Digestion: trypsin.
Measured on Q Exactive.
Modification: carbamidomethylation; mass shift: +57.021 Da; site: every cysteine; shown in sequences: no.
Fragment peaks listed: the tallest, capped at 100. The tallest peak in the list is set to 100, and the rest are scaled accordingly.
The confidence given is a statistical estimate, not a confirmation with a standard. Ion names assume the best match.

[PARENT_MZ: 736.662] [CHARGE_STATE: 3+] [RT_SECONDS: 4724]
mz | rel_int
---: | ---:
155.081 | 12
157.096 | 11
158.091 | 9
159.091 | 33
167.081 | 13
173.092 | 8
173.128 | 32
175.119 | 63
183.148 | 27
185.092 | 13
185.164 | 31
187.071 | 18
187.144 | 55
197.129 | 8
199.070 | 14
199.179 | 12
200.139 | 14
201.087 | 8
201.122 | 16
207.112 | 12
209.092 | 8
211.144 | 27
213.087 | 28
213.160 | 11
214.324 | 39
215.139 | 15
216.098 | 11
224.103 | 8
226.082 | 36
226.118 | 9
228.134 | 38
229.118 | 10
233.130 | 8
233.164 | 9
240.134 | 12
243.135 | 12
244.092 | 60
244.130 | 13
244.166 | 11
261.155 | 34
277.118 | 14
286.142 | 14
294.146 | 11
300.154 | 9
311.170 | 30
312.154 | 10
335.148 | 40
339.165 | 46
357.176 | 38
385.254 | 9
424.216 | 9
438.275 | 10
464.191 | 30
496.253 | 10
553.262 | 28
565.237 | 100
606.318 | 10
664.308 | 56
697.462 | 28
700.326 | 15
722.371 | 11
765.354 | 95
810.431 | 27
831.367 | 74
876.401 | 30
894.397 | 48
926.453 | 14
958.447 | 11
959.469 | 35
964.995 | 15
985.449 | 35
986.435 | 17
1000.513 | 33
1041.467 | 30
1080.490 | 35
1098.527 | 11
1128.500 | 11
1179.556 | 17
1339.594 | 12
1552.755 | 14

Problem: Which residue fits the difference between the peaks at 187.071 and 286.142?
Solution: It works out to 99.071, which fits valine (V) (residue mass 99.068).

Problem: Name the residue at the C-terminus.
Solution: R (arginine).

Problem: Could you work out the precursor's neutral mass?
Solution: With 1.00728 as the proton mass, (m/z − 1.00728) × 3 = 2206.964 Da.

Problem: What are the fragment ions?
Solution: 175.119 is y1, 335.148 is y2, 464.191 is y3, 565.237 is y4, 664.308 is y5, 765.354 is y6, 894.397 is y7, 1041.467 is y8, 1128.500 is y9, 1339.594 is y12, 187.071 is b2, 286.142 is b3, 1080.490 is b10, 158.091 is y1-NH3, 228.134 is int(LGG)

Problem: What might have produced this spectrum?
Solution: {"EGVYCFLGGPSFETVTECR": "secure, 99%"}

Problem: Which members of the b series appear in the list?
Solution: b2, b3 and b10.